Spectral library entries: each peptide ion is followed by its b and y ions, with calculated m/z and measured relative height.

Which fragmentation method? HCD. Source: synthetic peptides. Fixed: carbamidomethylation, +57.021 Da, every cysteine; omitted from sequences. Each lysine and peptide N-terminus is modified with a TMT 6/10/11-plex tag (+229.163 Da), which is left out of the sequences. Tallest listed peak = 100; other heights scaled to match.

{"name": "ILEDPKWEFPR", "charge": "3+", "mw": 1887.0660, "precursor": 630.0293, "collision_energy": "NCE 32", "msms": [[175.119, 2, "y1"], [272.172, 2, "y2"], [343.254, 5, "b1"], [419.240, 6, "y3"], [456.338, 2, "b2"], [577.863, 4, "b6²⁺"], [585.381, 2, "b3"], [594.840, 100, "y7²⁺"], [652.353, 1, "y8²⁺"], [670.903, 2, "b7²⁺"], [700.408, 35, "b4"], [735.424, 6, "b8²⁺"], [773.417, 2, "y10²⁺"], [808.958, 2, "b9²⁺"]]}

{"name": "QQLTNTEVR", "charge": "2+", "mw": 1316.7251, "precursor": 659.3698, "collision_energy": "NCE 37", "msms": [[175.119, 62, "y1"], [274.187, 100, "y2"], [358.229, 42, "b1"], [403.230, 3, "y3"], [486.287, 40, "b2"], [504.278, 14, "y4"], [599.371, 32, "b3"], [618.321, 6, "y5"], [700.419, 23, "b4"], [719.368, 15, "y6"], [814.462, 22, "b5"], [832.452, 15, "y7"], [915.510, 16, "b6"], [960.511, 27, "y8"], [1044.552, 44, "b7"], [1143.621, 13, "b8"]]}

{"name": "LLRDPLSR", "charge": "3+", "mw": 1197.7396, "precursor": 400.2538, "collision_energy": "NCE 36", "msms": [[175.119, 27, "y1"], [236.648, 9, "y4²⁺"], [262.151, 17, "y2"], [306.723, 22, "b3²⁺"], [343.254, 30, "b1"], [364.237, 65, "b4²⁺"], [372.212, 1, "y6²⁺"], [375.235, 15, "y3"], [412.763, 8, "b5²⁺"], [428.754, 5, "y7²⁺"], [456.338, 19, "b2"], [469.305, 5, "b6²⁺"], [472.288, 100, "y4"], [512.821, 5, "b7²⁺"], [587.315, 6, "y5"], [612.439, 1, "b3"], [824.519, 1, "b5"]]}